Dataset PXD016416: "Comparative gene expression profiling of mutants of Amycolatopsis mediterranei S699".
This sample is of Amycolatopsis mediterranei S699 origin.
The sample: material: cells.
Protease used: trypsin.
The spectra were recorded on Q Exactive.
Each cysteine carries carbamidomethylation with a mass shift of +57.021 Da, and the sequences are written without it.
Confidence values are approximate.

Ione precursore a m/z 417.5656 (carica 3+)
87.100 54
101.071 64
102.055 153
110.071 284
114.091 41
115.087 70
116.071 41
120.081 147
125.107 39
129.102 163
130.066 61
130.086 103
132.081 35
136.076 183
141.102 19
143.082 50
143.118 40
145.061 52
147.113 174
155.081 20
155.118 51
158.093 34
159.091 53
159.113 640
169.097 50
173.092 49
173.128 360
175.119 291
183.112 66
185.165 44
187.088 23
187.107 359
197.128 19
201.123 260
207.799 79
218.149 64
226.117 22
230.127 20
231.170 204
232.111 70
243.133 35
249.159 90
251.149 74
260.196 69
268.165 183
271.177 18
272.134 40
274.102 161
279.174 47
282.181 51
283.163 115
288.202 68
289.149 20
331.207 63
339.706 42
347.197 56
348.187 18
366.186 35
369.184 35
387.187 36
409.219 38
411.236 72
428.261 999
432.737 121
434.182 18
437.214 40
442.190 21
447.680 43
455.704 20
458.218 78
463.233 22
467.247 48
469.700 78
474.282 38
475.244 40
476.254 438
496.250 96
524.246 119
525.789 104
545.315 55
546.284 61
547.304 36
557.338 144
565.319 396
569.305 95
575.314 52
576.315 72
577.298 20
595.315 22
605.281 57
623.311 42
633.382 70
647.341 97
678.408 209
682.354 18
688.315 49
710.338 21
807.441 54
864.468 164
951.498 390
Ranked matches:
1. LSVSGELHPGVR: high
Mods: none
Molecular formula: C54H91N17O17
Theoretical neutral mass: 1249.6779 Da
Share of listed intensity explained: 61%
Bond coverage: 10 of 11
Protein match: ESX secretion-associated protein EspG (RAM_26685, A0A9R0UAG2)
Protein positions: 58-69
Species: Amycolatopsis mediterranei
Neutral mass: 1249.675 Da
Assigned peaks: 102.06 = imm(E), 110.07 = imm(H), 145.06 = int(SG), 155.08 = int(PG), 158.09 = y1-17, 159.11 = int(SV-28), 169.10 = int(SV-18), 173.13 = a2, 175.12 = y1, 183.11 = b2-18, 187.11 = int(SV), 201.12 = b2, 243.13 = int(EL), 251.15 = int(LH), 274.10 = int(SGE), 282.18 = b3-18, 283.16 = y5^2+, 331.21 = y3, 339.71 = y6^2+, 387.19 = int(SGEL), 411.24 = y4-17, 428.26 = y4, 432.74 = y8^2+, 437.21 = int(GELH), 467.25 = y9-18^2+, 476.25 = y9^2+, 525.79 = y10^2+, 565.32 = y5, 569.31 = y11^2+, 678.41 = y6, 807.44 = y7, 864.47 = y8, 951.50 = y9